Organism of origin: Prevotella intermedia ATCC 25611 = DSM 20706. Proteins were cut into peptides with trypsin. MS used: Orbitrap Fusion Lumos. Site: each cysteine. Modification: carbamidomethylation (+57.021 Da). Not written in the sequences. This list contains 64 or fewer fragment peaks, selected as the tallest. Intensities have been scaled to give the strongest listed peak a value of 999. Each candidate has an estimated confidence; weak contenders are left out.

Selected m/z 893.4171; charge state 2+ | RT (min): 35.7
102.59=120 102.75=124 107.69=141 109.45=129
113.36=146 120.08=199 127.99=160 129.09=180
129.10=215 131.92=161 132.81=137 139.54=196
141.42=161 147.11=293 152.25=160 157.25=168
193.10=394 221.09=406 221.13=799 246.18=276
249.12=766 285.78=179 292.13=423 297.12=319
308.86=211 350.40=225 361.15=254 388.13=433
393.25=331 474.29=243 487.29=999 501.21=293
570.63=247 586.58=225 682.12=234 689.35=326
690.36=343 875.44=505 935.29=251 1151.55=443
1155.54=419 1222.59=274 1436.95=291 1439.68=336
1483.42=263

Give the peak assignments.
147.11 is y1, 246.18 is y2, 474.29 is y4, 690.36 is y6, 1151.55 is y10, 1222.59 is y11, 221.09 is b2, 292.13 is b3, 129.10 is y1-H2O, 361.15 is b4-H2O, 193.10 is a2, 120.08 is F immonium

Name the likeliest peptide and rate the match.
GYASNAADFAQSEEVVK - 99%